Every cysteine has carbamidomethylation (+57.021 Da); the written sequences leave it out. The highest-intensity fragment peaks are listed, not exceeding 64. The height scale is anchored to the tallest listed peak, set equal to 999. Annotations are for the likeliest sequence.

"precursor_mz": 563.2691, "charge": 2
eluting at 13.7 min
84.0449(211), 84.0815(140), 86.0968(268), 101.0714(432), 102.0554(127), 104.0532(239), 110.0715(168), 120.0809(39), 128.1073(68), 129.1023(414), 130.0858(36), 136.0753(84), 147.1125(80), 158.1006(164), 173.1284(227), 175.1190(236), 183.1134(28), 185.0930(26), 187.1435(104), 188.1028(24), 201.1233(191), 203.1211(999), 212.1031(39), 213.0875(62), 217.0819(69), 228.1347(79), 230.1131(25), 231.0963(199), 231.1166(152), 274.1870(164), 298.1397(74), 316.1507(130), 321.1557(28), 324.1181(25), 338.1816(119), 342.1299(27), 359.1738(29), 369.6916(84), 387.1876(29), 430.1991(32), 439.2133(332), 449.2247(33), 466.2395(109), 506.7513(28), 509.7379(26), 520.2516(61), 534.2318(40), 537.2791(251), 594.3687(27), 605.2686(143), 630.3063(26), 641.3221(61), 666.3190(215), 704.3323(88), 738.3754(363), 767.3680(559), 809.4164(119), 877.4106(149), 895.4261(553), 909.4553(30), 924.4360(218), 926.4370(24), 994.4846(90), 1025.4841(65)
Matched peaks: y1 +R (175.1190), y2 +Y (338.1816), y3 +Q (466.2395), y4 +A (537.2791), y5 +E (666.3190), y6 +T (767.3680), y7 +Q (895.4261), y8 +V (994.4846), b2 +MV (231.1166), b3 +Q (359.1738), y2-NH3 (321.1557), y4-NH3 (520.2516), y7-H2O (877.4106), y7-H2O++ (439.2133), a2 (203.1211), internal QT-H2O (212.1031), internal TE-H2O (213.0875), internal VQ (228.1347), internal QT (230.1131), internal TE (231.0963), Imm-E-H2O (84.0449), Imm-Q (101.0714), Imm-E (102.0554), Imm-M (104.0532), Imm-Y (136.0753)
Best candidate: MVQTEAQYR - almost certain
Modifications: none
Molecular formula: C47H76N14O16S
Precursor error: -4.3 ppm
Matched intensity: 58%
Cleavages seen: 8 of 8
From protein: Tyrosine-protein phosphatase non-receptor type 11 (PTPN11, Q06124)
Taxon: Homo sapiens
Precursor neutral mass: 1124.524 Da
Order taken from the database: none

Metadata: Material from Homo sapiens was analysed. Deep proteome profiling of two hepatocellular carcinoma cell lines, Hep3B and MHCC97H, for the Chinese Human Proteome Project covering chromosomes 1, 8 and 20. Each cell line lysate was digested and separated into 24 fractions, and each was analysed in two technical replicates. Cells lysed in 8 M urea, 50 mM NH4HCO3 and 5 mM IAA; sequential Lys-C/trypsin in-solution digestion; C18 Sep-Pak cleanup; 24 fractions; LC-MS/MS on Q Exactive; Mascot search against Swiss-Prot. Fragmentation technique: HCD.